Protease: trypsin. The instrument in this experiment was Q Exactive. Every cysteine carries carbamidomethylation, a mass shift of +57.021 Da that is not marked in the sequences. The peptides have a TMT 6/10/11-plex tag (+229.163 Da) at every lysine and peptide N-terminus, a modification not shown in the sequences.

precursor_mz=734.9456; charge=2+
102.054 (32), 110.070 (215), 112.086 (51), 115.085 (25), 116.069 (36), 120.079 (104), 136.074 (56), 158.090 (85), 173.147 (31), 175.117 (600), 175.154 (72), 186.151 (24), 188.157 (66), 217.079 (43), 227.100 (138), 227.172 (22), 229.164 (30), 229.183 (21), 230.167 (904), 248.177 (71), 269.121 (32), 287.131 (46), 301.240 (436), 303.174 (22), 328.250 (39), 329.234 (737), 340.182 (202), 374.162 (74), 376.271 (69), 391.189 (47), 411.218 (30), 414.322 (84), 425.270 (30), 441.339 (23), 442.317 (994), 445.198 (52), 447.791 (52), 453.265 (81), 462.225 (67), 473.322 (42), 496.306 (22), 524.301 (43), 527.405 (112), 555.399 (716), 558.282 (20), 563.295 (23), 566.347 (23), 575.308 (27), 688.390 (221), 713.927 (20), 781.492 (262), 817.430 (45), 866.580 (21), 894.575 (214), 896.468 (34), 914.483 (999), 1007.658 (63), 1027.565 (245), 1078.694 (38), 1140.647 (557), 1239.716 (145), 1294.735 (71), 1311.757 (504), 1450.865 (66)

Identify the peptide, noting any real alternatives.
* VLIPELIASER	0.99

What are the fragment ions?
175.117 = y1 +R, 391.189 = y3 +SE, 462.225 = y4 +A, 575.308 = y5 +I, 688.390 = y6 +L, 817.430 = y7 +E, 914.483 = y8 +P, 1027.565 = y9 +I, 1140.647 = y10 +L, 329.234 = b1 +V, 442.317 = b2 +L, 555.399 = b3 +I, 781.492 = b5 +PE, 894.575 = b6 +L, 1007.658 = b7 +I, 1078.694 = b8 +A, 158.090 = y1-NH3, 287.131 = y2-NH3, 374.162 = y3-NH3, 445.198 = y4-NH3, 558.282 = y5-NH3, 896.468 = y8-H2O, 301.240 = a1, 414.322 = a2, 527.405 = a3, 866.580 = a6, 217.079 = SE internal, 227.100 = PE internal, 227.172 = LI internal, 340.182 = IPE internal, 453.265 = LIPE internal, 524.301 = PELIA internal, 102.054 = imm E, 112.086 = imm R-NH3, 230.167 = whole tag

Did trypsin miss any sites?
It has none.

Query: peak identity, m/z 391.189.
m/z 391.189, ion y3, the last 3 residues (SER), charge 1+.